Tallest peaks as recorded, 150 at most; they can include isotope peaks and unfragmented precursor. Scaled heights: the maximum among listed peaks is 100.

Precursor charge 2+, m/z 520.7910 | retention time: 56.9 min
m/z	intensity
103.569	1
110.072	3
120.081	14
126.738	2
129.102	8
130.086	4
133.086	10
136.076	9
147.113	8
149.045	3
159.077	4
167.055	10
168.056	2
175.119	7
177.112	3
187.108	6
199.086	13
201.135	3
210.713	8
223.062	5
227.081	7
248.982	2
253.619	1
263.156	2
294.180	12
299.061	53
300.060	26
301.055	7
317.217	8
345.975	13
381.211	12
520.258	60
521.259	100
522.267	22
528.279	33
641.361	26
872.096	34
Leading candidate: TGQLLFSFK
ID confidence: 0.99
PTMs: none
Formula: C50H77N11O13
Bonds covered: 6 of 8
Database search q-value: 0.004
Protein match: Small-subunit processome Utp21 domain-containing protein (CHLRE_10g466250v5, A0A2K3DCA0)
Position in protein: 187-195
Precursor neutral mass: 1039.567 Da
Order taken from the database: T1-G2, Q3-L4
Assigned peaks: 147.113 y1; 294.180 y2; 381.211 y3; 528.279 y4; 641.361 y5; 159.077 b2; 129.102 y1-H2O; 130.086 y1-NH3; 120.081 imm. F

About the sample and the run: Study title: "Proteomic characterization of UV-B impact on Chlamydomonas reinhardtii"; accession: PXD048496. Material from Chlamydomonas reinhardtii was analysed. Conditions of this sample: material: cells, membrane-enriched pellet; treatment: control (UV-B blocked); time: 16 h; medium: High Salt Medium. Proteins were proteolysed with trypsin. The instrument used was Q Exactive HF.